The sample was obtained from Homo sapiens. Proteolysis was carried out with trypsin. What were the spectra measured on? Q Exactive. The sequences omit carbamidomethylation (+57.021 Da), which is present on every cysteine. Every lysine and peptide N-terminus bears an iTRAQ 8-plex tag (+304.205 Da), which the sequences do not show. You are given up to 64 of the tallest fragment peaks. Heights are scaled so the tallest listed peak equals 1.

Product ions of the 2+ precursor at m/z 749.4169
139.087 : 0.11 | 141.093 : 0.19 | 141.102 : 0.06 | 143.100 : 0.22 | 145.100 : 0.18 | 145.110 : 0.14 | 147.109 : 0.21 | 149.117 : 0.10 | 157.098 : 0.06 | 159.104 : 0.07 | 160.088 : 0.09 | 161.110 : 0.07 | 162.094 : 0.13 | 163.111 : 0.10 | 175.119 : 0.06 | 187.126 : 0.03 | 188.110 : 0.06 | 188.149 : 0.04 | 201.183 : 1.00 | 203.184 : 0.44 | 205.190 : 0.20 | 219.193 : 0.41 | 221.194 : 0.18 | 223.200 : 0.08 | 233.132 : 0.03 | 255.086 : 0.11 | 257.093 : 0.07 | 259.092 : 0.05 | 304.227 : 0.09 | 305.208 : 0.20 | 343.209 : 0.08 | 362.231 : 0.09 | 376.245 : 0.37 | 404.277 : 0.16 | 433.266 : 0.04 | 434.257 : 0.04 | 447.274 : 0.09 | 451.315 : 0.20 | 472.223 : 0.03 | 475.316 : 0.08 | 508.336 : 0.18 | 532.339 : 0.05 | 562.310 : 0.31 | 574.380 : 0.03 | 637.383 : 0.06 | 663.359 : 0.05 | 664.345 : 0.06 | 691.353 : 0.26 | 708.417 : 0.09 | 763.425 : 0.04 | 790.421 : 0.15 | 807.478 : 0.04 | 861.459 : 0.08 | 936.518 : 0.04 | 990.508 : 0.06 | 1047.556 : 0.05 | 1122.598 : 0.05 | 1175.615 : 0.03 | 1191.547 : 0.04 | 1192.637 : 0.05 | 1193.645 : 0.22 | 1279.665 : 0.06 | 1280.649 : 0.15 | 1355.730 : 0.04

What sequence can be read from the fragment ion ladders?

The 2+ precursor at m/z 749.4169 corresponds to a neutral mass of 1496.819 Da.

y fragments, read from the C-terminus, starting with one water and one proton (19.018):
y1 451.315: +432.297 = K(+304.21)
y2 508.336: +57.021 = G
y3 637.383: +129.047 = E
y4 708.417: +71.034 = A
y5 807.478: +99.061 = V
y6 936.518: +129.040 = E
y(n) 1122.598: +186.080 = possibly W, or A + D, or E + G
Spacing between the final y ion and MH+: 375.23 = A with the terminal +304.21

b series read N-terminus first; origin at a proton (1.007):
b1 376.245: +375.238 = A with the terminal +304.21
b(n) 562.310: +186.065 = possibly W, or A + D, or E + G
b(n) 691.353: +129.043 = E
b(n) 790.421: +99.068 = V
b(n) 861.459: +71.038 = A
b(n) 990.508: +129.049 = E
(MH+ - H2O) less the final b ion: 489.31 = possibly G + K(+304.21)

That gives A[186.065 Da]EVAEGK; these steps do not settle the rest.

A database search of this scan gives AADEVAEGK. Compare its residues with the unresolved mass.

The gap of 186.065 is AD, calculated 186.064.
Whole peptide: calculated 1496.830 Da, measured 1496.819.

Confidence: secure, 99%
Fragment assignments: b1 at 376.245 | y1 at 451.315 | y2 at 508.336 | b3 at 562.310 | y3 at 637.383 | a4 at 663.359 | b4 at 691.353 | y4 at 708.417 | b5 at 790.421 | y5 at 807.478 | b6 at 861.459 | y6 at 936.518 | b7 at 990.508 | y8 at 1122.598